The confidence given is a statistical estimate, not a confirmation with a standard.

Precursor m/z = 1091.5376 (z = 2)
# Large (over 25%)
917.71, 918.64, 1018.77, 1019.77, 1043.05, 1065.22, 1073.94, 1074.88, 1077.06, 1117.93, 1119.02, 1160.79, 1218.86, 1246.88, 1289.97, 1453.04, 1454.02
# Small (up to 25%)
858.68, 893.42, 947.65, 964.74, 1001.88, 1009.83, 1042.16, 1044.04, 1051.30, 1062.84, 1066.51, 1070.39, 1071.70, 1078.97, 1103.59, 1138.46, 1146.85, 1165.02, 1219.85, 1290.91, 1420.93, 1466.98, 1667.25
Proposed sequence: VDTNSNVYATVTGNEVSQGVK
Estimated confidence: 0.90
Next best: none in contention
Elemental formula: C91H148N26O36; Calculated mass: 2181.0550 Da; Precursor mass error: +2.6 ppm; Share of listed intensity explained: 51%; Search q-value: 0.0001; Protein: Uncharacterized protein (SELMODRAFT_156847, D8SN26); Protein's organism: Selaginella moellendorffii
Peak identities:
- y9+, 917.71
- y10+, 1018.77
- y11+, 1117.93
- y12+, 1218.86
- y13+, 1289.97
- y14+, 1453.04
- y20++, 1042.16
- b8+, 893.42
- b9+, 964.74
- b11+, 1165.02
- b9-NH3+, 947.65
- b11-H2O+, 1146.85
- y9+ 13C, 918.64
- y10+ 13C, 1019.77
- y12+ 13C, 1219.85
- y13+ 13C, 1290.91
- y14+ 13C, 1454.02

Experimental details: The sample comes from Selaginella moellendorffii. Recorded for this sample: run type: fraction series; material: green tissue; extract: native protein extract, size exclusion chromatography; fraction: SEC fraction 26. Peptides were produced with trypsin as the protease. Instrument = Orbitrap Fusion Lumos. Fragments were measured at unit resolution, so match them within 0.5 m/z.